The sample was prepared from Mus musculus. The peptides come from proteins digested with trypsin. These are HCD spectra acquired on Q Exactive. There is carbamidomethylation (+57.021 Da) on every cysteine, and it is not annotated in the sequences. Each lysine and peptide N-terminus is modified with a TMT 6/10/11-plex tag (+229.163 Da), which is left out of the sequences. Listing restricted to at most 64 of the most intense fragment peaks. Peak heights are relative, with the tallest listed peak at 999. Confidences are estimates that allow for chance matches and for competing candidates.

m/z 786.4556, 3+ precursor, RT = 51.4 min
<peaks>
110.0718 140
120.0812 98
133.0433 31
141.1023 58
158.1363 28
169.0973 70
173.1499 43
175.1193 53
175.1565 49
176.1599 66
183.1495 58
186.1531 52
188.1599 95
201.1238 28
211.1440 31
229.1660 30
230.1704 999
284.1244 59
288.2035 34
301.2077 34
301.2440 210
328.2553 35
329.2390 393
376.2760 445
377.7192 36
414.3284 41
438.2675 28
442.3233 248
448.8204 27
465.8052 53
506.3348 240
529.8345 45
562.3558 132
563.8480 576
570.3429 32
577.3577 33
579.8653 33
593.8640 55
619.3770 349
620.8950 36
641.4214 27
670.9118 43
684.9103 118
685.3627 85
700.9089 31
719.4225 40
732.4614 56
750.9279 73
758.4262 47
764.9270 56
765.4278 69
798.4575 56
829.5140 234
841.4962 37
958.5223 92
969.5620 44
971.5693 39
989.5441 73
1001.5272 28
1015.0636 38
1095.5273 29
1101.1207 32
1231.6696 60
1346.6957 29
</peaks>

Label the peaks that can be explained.
133.0433 (imm C(cam)), 183.1495 (LP-CO internal), 211.1440 (LP internal), 230.1704 (cleaved tag), 301.2440 (a1), 329.2390 (b1), 376.2760 (y1), 414.3284 (a2), 442.3233 (b2), 448.8204 (b4^2), 506.3348 (b5^2), 562.3558 (y2), 563.8480 (b6^2), 570.3429 (PKD internal), 619.3770 (y3), 684.9103 (b8^2), 732.4614 (y4), 764.9270 (b9^2), 765.4278 (b9^2+i), 798.4575 (PKDDI internal), 829.5140 (y5), 958.5223 (y12^2), 989.5441 (y6), 1015.0636 (y13^2), 1231.6696 (y8), 1346.6957 (y9)

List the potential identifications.
VLPKDDIECPLGWK
Probability correct: 99%
Next best: none close

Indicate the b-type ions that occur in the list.
b1, b2, b4, b5, b6, b8 and b9.

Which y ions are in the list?
y1, y2, y3, y4, y5, y6, y8, y9, y12 and y13.